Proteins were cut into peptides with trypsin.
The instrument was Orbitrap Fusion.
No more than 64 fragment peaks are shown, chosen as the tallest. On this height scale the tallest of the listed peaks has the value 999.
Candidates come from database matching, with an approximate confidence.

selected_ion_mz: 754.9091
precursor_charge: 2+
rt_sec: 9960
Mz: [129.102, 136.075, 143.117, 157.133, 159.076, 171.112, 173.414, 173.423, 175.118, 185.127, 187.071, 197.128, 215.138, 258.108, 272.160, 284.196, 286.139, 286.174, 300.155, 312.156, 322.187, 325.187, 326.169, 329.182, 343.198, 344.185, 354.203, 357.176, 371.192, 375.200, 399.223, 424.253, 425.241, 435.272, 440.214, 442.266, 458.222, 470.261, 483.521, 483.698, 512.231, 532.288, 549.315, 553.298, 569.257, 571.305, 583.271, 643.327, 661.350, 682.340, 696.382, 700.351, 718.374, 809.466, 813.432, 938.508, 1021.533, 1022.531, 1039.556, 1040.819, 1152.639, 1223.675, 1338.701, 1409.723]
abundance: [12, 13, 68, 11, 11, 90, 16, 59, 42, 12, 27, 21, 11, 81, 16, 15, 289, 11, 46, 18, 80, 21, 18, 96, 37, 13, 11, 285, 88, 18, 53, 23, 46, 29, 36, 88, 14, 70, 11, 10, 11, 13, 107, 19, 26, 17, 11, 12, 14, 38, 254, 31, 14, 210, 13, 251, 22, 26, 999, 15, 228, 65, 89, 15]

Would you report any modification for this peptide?
No modification to report.

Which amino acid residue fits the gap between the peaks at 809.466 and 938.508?
Peak-to-peak difference 129.042; matches glutamate (E), residue mass 129.043.

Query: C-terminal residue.
Arginine (R).

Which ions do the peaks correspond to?
y1 at 175.118, y2 at 322.187, y3 at 435.272, y4 at 549.315, y5 at 696.382, y6 at 809.466, y7 at 938.508, y8 at 1039.556, y9 at 1152.639, y10 at 1223.675, y11 at 1338.701, b2 at 171.112, b3 at 286.139, b4 at 357.176, b5 at 470.261, b6 at 571.305, b7 at 700.351, b8 at 813.432, y4-NH3 at 532.288, y8-NH3 at 1022.531, b6-H2O at 553.298, b7-H2O at 682.340, a2 at 143.117, a4 at 329.182, a5 at 442.266, AI-CO internal at 157.133, AD-CO internal at 159.076, AI internal at 185.127, AD internal at 187.071, IT-H2O internal at 197.128, IT internal at 215.138, ADA internal at 258.108, AIT internal at 286.174, DAI internal at 300.155, ADAI internal at 371.192, IFN internal at 375.200

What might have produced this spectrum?
  VADAITEIFNIFR (0.99)

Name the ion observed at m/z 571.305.
The identity of the m/z 571.305 peak is b6: the first 6 residues (VADAIT), charge 1+.

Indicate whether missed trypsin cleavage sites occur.
No missed cleavages.

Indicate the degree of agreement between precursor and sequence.
m/z calculated: 754.9090. Resulting error: +0.1 ppm.

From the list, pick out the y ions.
y1, y2, y3, y4, y5, y6, y7, y8, y9, y10 and y11.